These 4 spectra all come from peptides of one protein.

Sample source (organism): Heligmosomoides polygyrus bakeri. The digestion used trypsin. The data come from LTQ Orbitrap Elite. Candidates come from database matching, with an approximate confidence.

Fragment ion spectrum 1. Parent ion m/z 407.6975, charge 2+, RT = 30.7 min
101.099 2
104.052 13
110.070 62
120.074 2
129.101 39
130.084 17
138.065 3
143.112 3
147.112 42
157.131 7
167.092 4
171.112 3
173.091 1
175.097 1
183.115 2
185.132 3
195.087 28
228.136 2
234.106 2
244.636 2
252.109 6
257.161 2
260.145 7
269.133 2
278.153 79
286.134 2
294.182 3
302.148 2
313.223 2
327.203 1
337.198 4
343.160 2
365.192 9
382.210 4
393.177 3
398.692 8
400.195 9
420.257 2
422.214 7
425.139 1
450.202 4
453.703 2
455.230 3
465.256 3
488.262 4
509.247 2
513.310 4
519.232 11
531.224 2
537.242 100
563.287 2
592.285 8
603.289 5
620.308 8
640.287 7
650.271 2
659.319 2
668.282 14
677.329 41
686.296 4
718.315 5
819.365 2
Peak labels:
147.11	y1 +K
278.15	y2 +M
393.18	y3 +D
450.20	y4 +G
563.29	y5 +L
620.31	y6 +G
677.33	y7 +G
195.09	b2 +HG
252.11	b3 +G
365.19	b4 +L
422.21	b5 +G
537.24	b6 +D
668.28	b7 +M
129.10	y1-H2O
130.08	y1-NH3
260.15	y2-H2O
302.15	y6-NH3++
659.32	y7-H2O
519.23	b6-H2O
650.27	b7-H2O
167.09	a2
337.20	a4
509.25	a6
640.29	a7
398.69	precursor-H2O++
171.11	int(GL)
343.16	int(GLGD)
104.05	imm M
110.07	imm H
Hits:
1. HGGLGDMK, 99%

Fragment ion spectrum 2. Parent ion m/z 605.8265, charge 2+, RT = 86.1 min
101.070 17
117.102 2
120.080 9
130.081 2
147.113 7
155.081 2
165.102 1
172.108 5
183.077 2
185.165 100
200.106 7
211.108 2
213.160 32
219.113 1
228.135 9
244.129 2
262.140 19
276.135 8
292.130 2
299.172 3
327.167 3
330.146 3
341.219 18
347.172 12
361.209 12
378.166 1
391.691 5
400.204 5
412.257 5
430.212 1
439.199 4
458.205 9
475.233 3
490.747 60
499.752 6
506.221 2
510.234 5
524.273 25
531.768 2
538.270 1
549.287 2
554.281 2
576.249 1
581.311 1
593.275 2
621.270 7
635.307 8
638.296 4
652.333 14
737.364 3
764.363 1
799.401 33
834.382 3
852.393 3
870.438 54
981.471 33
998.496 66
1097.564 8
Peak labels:
147.11	y1 +K
262.14	y2 +D
361.21	y3 +V
524.27	y4 +Y
652.33	y5 +Q
799.40	y6 +F
400.20	y6++
870.44	y7 +A
998.50	y8 +Q
499.75	y8++
1097.56	y9 +V
549.29	y9++
213.16	b2 +LV
341.22	b3 +Q
412.26	b4 +A
244.13	y2-H2O
635.31	y5-NH3
391.69	y6-NH3++
981.47	y8-NH3
490.75	y8-H2O++
185.17	a2
219.11	int(AF)
228.14	int(VQ)
276.14	int(FQ)
292.13	int(QY)
299.17	int(VQA)
347.17	int(QAF)
378.17	int(YVD)
439.20	int(FQY)
475.23	int(QAFQ)
510.23	int(AFQY)
538.27	int(FQYV)
101.07	imm Q
120.08	imm F
Hits:
1. LVQAFQYVDK, 99%

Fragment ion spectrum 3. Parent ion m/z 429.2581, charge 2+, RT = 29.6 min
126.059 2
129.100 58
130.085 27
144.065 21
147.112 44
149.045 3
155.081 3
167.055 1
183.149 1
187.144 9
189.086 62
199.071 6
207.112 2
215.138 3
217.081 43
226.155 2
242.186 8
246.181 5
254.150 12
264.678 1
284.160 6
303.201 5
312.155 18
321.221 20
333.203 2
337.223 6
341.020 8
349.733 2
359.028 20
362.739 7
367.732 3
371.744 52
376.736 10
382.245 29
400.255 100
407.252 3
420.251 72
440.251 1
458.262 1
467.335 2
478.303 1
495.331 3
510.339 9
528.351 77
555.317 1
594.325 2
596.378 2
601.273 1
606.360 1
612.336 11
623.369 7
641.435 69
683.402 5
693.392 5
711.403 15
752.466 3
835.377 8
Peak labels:
147.11	y1 +K
246.18	y2 +V
303.20	y3 +G
400.26	y4 +P
528.35	y5 +K
264.68	y5++
641.44	y6 +I
321.22	y6++
371.74	y7++ +T
217.08	b2 +DT
458.26	b4 +IK
555.32	b5 +P
612.34	b6 +G
711.40	b7 +V
130.09	y1-NH3
382.25	y4-H2O
362.74	y7-H2O++
199.07	b2-H2O
312.16	b3-H2O
440.25	b4-H2O
594.33	b6-H2O
693.39	b7-H2O
189.09	a2
420.25	precursor-H2O++
155.08	int(PG)
187.14	int(TI-CO)
215.14	int(TI)
226.16	int(KP)
242.19	int(IK)
254.15	int(PGV)
Hits:
1. DTIKPGVK, 99%

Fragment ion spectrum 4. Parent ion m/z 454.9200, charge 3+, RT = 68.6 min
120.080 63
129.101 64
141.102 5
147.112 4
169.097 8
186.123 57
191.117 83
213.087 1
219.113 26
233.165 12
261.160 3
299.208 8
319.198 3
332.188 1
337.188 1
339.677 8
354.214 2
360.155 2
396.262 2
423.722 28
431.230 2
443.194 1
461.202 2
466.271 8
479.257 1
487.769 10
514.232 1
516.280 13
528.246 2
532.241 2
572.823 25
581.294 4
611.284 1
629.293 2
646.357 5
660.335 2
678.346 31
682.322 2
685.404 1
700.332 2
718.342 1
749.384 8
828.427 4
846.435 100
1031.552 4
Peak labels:
147.11	y1 +K
319.20	y3 +TA
466.27	y4 +F
581.29	y5 +D
678.35	y6 +P
339.68	y6++
749.38	y7 +A
846.44	y8 +P
423.72	y8++
487.77	y9++ +K
1031.55	y10 +G
516.28	y10++
572.82	y11++ +I
646.36	y12++ +F
219.11	b2 +AF
685.40	b7
129.10	y1-H2O
660.34	y6-H2O
828.43	y8-H2O
479.26	y9-NH3++
191.12	a2
141.10	int(PA-CO)
169.10	int(PA)
186.12	int(GK)
213.09	int(PD)
233.17	int(FI-CO)
261.16	int(FI)
299.21	int(IGK)
354.21	int(GKPA)
360.16	int(PDF)
396.26	int(IGKP)
461.20	int(PDFT)
528.25	int(PAPDF)
532.24	int(PDFTA)
629.29	int(PAPDFT)
120.08	imm F
Hits:
1. AFIGKPAPDFTAK, 99%

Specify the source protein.
thioredoxin-dependent peroxiredoxin (HPBE_LOCUS24496, A0A183GP77).

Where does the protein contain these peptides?
AFIGKPAPDFTAK (4-16), HGGLGDMK (91-98), LVQAFQYVDK (156-165), DTIKPGVK (179-186).

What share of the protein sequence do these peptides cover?
covered=39; length=196 residues; coverage=20%